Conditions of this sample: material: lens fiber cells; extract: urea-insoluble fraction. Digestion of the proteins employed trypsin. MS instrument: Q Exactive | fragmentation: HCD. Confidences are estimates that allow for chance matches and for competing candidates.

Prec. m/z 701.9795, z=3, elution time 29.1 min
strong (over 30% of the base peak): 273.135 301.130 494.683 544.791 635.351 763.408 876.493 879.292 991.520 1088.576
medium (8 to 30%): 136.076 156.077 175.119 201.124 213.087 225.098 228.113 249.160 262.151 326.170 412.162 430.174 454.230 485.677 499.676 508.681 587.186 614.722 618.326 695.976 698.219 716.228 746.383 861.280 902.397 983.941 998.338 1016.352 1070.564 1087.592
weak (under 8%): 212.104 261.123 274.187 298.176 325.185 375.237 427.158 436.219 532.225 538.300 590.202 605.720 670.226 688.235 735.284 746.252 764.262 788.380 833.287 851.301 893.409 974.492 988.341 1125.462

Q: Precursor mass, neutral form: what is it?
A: Multiplying (m/z − 1.00728) by 3 gives a neutral mass of 2102.917 Da.

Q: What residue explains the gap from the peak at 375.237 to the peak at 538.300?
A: Delta = 163.063; match: tyrosine (Y) (residue mass 163.063).

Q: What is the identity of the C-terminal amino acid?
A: R (arginine).

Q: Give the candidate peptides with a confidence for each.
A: HYEC[Carbamidomethyl]SSDHPN[Deamidated]LQPYLSR (0.99)

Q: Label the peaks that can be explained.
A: 175.12 -> y1; 262.15 -> y2; 375.24 -> y3; 538.30 -> y4; 635.35 -> y5; 763.41 -> y6; 876.49 -> y7; 991.52 -> y8; 1088.58 -> y9; 544.79 -> y9^2; 902.40 -> y15^2; 983.94 -> y16^2; 301.13 -> b2; 430.17 -> b3; 590.20 -> b4; 764.26 -> b6; 879.29 -> b7; 1016.35 -> b8; 508.68 -> b8^2; 614.72 -> b10^2; 735.28 -> b12^2; 618.33 -> y5-17; 746.38 -> y6-17; 974.49 -> y8-17; 1070.56 -> y9-18; 412.16 -> b3-18; 746.25 -> b6-18; 861.28 -> b7-18; 998.34 -> b8-18; 499.68 -> b8-18^2; 605.72 -> b10-18^2; 273.14 -> a2; 851.30 -> a7; 695.98 -> precursor-18^3; 201.12 -> int(LS); 213.09 -> int(PN[Deamidated]); 261.12 -> int(PY); 326.17 -> int(PN[Deamidated]L); 427.16 -> int(SSDH); 454.23 -> int(PN[Deamidated]LQ); 136.08 -> imm. Y

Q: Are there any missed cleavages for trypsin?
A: None present.

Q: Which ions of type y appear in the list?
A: y1, y2, y3, y4, y5, y6, y7, y8, y9, y15 and y16.

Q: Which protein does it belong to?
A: Gamma-crystallin D (CRYGD, P07320), residues 16 to 32.